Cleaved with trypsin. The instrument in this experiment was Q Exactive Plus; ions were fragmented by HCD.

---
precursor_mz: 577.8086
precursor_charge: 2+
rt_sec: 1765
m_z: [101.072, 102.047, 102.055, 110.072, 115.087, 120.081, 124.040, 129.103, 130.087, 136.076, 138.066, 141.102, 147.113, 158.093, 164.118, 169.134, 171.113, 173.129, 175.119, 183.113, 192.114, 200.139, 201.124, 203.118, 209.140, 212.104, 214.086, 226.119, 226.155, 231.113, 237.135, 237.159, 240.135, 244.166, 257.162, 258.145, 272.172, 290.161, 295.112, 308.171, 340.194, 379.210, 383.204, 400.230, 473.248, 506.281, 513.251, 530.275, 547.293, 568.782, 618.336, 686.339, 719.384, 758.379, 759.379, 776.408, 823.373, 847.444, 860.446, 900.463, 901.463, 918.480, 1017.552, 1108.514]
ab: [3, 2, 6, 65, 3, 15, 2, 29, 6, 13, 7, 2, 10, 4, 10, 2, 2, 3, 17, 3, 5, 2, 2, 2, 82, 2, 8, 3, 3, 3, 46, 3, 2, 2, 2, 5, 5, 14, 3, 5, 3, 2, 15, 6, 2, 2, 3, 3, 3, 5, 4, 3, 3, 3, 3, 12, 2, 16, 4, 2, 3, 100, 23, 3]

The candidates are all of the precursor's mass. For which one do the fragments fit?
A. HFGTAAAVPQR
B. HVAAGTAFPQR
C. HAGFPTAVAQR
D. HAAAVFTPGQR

Pick B, HVAAGTAFPQR. Matches among the b and y ions: 3 for A, 12 for B, 2 for C and 2 for D.

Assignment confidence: confident, 99%
Marked peaks: 101.072 is immonium Q | 110.072 is immonium H | 120.081 is immonium F | 158.093 is y1-NH3+ | 171.113 is internal VA | 175.119 is y1+ | 209.140 is a2+ | 226.119 is internal PQ | 237.135 is b2+ | 290.161 is b3-H2O+ | 308.171 is b3+ | 379.210 is b4+ | 383.204 is y3-NH3+ | 400.230 is y3+ | 530.275 is y4-NH3+ | 547.293 is y4+ | 618.336 is y5+ | 719.384 is y6+ | 759.379 is y7-NH3+ | 776.408 is y7+ | 847.444 is y8+ | 900.463 is y9-H2O+ | 901.463 is y9-NH3+ | 918.480 is y9+ | 1017.552 is y10+